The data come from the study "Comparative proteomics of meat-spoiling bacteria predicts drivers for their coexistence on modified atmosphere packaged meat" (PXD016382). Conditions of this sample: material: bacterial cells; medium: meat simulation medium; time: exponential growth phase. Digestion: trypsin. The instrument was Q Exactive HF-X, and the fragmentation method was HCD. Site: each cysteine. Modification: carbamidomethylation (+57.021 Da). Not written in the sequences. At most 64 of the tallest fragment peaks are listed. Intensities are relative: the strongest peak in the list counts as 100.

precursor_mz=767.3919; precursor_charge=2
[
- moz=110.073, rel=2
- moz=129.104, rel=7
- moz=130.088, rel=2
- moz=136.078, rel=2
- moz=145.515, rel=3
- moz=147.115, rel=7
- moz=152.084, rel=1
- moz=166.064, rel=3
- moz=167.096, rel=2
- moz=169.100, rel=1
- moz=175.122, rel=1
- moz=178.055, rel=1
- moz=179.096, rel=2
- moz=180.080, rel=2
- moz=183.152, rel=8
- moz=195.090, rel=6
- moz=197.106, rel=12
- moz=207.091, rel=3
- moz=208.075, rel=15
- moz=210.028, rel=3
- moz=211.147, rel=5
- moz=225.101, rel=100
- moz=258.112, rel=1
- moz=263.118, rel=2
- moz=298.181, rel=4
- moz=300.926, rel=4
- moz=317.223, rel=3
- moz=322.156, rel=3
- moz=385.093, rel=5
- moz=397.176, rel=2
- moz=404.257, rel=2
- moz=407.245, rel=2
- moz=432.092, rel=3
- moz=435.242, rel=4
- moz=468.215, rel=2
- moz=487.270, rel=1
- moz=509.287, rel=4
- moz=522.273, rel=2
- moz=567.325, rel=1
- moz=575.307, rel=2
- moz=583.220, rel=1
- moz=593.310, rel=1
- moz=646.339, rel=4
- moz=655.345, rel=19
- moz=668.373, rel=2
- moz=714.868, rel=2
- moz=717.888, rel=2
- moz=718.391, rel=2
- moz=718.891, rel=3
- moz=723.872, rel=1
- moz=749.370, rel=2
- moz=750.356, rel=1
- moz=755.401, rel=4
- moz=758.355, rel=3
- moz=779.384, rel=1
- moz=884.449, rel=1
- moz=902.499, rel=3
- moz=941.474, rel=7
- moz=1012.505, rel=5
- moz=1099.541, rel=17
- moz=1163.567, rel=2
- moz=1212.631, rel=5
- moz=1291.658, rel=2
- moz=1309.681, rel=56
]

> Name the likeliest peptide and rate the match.
SHPLSAGESTYSGIK
Assignment confidence: 99%

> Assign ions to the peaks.
y1 = 147.115 | y3 = 317.223 | y4 = 404.257 | y5 = 567.325 | y6 = 668.373 | y7 = 755.401 | y8 = 884.449 | y9 = 941.474 | y10 = 1012.505 | y11 = 1099.541 | y12 = 1212.631 | y13 = 1309.681 | y13 2+ = 655.345 | y14 2+ = 723.872 | b2 = 225.101 | b3 = 322.156 | b4 = 435.242 | b5 = 522.273 | b6 = 593.310 | b8 = 779.384 | y1-H2O = 129.104 | y1-NH3 = 130.088 | y13-H2O = 1291.658 | y13-H2O 2+ = 646.339 | y14-H2O 2+ = 714.868 | b2-H2O = 207.091 | b6-H2O = 575.307 | a2 = 197.106 | a4 = 407.245 | internal PL-CO = 183.152 | internal PL = 211.147 | internal AGE = 258.112 | internal PLS = 298.181 | Imm-H = 110.073 | Imm-Y = 136.078

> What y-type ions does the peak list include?
y1, y3, y4, y5, y6, y7, y8, y9, y10, y11, y12, y13 and y14.

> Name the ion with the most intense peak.
At m/z 225.101 the ion is b2, which denotes the first 2 residues (SH), charge 1+.

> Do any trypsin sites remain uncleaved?
Zero.

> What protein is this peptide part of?
GTPase possibly involved in regulator sRNA degradation (yvcJ, A0A2X0QHX9, Brochothrix thermosphacta), residues 110 to 124 (not unique: other genes encoding it, 1).